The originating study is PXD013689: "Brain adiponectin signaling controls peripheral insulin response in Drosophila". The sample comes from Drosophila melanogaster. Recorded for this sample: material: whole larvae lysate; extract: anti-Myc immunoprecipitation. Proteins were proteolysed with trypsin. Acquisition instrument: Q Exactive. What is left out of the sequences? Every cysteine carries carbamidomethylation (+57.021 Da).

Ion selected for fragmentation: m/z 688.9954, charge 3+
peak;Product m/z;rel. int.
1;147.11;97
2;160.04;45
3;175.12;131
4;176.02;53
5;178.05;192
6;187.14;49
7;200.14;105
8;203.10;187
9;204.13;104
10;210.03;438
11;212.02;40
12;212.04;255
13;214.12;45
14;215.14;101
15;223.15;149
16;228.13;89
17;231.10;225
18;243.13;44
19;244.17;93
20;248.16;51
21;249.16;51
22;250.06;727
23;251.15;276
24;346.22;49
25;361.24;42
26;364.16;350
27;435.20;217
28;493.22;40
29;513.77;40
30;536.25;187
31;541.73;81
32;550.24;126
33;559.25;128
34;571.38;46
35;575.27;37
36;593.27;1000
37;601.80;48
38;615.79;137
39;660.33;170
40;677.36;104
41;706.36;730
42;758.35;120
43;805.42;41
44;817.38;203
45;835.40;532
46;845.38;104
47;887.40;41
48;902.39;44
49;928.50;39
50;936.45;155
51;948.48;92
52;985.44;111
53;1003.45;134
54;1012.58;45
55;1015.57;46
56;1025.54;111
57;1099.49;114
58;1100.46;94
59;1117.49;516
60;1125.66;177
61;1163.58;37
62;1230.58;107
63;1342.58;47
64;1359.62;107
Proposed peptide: TEVQHYSGTNIELGTACGK (firm)
Modified residues: only the fixed ones
Molecular formula: C86H137N25O32S
Backbone bonds with an ion: 14 of 18
Measured neutral mass: 2063.964 Da
Peaks accounted for: {"147.11": "y1", "200.14": "internal VQ-CO", "203.10": "a2", "204.13": "y2", "215.14": "internal IE-CO", "228.13": "internal VQ", "231.10": "b2", "243.13": "internal IE", "364.16": "y3", "435.20": "y4", "493.22": "b9-H2O 2+", "536.25": "y5", "550.24": "b10-H2O 2+", "559.25": "b10 2+", "575.27": "y6-H2O", "593.27": "y6", "601.80": "y12-H2O 2+", "615.79": "b11 2+", "706.36": "y7", "758.35": "b6", "817.38": "y8-H2O", "835.40": "y8", "845.38": "b7", "902.39": "b8", "948.48": "y9", "985.44": "b9-H2O", "1003.45": "b9", "1100.46": "b10-NH3", "1117.49": "b10", "1163.58": "y11", "1230.58": "b11", "1342.58": "b12-NH3", "1359.62": "b12"}